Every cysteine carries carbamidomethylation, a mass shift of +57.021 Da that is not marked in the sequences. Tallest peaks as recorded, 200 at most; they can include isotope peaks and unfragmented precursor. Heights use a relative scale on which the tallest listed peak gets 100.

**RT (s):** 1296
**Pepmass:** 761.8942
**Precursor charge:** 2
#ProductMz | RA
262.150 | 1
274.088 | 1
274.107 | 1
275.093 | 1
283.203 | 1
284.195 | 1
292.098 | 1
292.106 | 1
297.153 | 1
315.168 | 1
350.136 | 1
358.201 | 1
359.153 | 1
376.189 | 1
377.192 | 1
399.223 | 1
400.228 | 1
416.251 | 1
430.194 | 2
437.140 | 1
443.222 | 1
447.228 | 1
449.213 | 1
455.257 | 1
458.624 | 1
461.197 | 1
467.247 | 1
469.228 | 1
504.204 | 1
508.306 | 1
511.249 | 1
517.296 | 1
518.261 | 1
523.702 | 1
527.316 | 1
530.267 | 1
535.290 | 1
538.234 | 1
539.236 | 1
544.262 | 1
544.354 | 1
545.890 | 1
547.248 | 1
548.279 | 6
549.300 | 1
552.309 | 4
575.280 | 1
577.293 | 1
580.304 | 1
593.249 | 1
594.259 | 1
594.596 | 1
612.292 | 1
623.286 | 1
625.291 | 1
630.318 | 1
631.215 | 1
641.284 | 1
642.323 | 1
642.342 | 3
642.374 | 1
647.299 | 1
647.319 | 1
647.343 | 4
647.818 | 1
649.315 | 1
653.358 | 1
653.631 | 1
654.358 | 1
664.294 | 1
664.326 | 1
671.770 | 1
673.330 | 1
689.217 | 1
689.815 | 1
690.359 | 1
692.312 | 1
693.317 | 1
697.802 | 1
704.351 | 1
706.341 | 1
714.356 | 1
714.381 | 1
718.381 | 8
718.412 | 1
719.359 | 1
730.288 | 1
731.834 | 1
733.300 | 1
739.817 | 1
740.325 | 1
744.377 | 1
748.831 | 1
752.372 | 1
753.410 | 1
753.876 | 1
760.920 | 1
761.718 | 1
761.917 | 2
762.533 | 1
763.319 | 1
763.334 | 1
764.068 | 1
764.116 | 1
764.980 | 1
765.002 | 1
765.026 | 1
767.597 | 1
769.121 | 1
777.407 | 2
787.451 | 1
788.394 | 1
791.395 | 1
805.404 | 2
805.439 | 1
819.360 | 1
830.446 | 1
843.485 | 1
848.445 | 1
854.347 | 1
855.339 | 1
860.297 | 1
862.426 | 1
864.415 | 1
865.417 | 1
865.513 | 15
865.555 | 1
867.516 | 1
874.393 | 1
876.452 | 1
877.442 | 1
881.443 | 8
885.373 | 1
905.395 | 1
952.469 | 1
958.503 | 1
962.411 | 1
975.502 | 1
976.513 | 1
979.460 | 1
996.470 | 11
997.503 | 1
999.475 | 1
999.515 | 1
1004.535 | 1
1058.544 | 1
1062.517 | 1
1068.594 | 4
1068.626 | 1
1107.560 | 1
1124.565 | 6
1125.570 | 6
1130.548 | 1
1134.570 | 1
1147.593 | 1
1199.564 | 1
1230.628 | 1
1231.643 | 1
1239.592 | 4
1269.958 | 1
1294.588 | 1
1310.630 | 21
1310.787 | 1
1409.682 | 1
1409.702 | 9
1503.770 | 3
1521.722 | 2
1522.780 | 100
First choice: IVADKDYAVTANSR
How sure: 0.99
Mods: none
Calculated monoisotopic mass: 1521.7787 Da
Precursor error: -3.2 ppm
Matched intensity: 68%
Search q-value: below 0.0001
Observed mass: 1521.774 Da
Peaks accounted for:
  262.150 y2
  284.195 b3
  359.153 int(DKD)
  376.189 y3
  377.192 y3 13C
  399.223 b4
  430.194 int(ADKD)
  447.228 y4
  527.316 b5
  530.267 y5-H2O
  548.279 y5
  630.318 y6-NH3
  642.342 b6
  647.299 y12-NH3++
  647.343 y6
  718.381 y7
  777.407 a7
  805.404 b7
  864.415 y8-NH3
  881.443 y8
  975.502 b9
  996.470 y9
  1058.544 b10-H2O
  1124.565 y10
  1125.570 y10 13C
  1147.593 b11
  1239.592 y11
  1310.630 y12
  1409.702 y13
  1522.780 prec

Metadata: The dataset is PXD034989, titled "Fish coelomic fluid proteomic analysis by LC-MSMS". The protease here was trypsin. The instrument in this experiment was timsTOF Pro.